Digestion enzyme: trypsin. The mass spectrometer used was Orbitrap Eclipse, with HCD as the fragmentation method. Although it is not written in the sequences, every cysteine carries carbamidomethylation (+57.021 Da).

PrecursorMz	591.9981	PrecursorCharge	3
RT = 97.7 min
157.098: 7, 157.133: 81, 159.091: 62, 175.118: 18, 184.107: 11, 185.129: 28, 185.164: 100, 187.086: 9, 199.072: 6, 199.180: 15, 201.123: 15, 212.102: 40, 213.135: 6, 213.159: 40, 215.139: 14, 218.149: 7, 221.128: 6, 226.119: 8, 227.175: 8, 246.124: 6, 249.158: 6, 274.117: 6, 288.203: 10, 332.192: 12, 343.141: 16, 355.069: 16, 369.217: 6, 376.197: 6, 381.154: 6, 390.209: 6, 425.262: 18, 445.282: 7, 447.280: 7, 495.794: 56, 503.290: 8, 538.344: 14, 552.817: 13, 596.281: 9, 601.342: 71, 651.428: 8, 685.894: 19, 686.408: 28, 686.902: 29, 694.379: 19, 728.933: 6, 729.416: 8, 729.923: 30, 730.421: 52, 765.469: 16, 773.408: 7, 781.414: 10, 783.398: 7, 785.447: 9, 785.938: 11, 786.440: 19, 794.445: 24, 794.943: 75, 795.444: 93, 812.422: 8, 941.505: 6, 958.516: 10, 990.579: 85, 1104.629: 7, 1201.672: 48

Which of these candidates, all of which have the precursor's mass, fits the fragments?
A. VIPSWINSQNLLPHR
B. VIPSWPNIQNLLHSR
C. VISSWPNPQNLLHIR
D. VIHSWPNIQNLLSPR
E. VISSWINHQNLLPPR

VISSWPNPQNLLHIR, option C. The counts of b and y ions that match are 3 for A, 3 for B, 16 for C, 3 for D and 6 for E.

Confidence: 0.90
What each peak is:
  159.091 imm W
  175.118 y1
  184.107 PN-CO internal
  185.164 a2
  199.180 LL-CO internal
  201.123 IS internal
  212.102 PN internal
  213.135 y3^2
  213.159 b2
  226.119 PQ internal
  227.175 LL internal
  246.124 SW-CO internal
  274.117 SW internal
  288.203 y2
  369.217 b4-H2O
  425.262 y3
  495.794 y8^2
  538.344 y4
  552.817 y9^2
  601.342 y10^2
  651.428 y5
  694.379 y11^2
  765.469 y6
  781.414 y13^2
  990.579 y8
  1104.629 y9
  1201.672 y10